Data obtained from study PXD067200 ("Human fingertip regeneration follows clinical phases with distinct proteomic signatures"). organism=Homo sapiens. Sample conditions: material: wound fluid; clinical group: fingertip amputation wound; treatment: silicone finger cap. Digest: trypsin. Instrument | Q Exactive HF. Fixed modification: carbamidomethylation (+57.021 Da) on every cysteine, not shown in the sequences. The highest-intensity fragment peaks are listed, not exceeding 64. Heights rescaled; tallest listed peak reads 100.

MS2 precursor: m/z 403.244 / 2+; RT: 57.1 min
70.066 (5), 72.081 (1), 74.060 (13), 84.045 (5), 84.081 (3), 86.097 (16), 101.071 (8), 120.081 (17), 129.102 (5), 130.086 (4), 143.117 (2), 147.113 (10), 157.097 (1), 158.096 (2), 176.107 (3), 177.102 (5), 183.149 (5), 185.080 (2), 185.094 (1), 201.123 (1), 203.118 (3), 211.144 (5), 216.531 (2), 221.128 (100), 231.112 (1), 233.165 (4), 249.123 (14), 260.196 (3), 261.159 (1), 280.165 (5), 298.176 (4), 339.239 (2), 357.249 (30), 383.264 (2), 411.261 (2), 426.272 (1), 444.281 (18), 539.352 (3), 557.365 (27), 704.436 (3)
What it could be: {"TFISPIK": "secure"}
Modified residues: none
Molecular formula: C39H64N8O10
Monoisotopic mass: 804.4745 Da
Explained intensity: 89%
From protein: Complement C3 (C3, P01024)
Residues: 1583-1589
Order not fixed by the main ion series: none
Explained peaks:
147.113  y1
260.196  y2
357.249  y3
444.281  y4
557.365  y5
704.436  y6
249.123  b2
129.102  y1-H2O
130.086  y1-NH3
339.239  y3-H2O
426.272  y4-H2O
539.352  y5-H2O
231.112  b2-H2O
74.060  a1
221.128  a2
183.149  int PI-CO
201.123  int IS
211.144  int PI
233.165  int FI-CO
261.159  int FI
280.165  int ISP-H2O
298.176  int ISP
411.261  int ISPI
70.066  immonium P
84.081  immonium K-NH3
86.097  immonium L/I
120.081  immonium F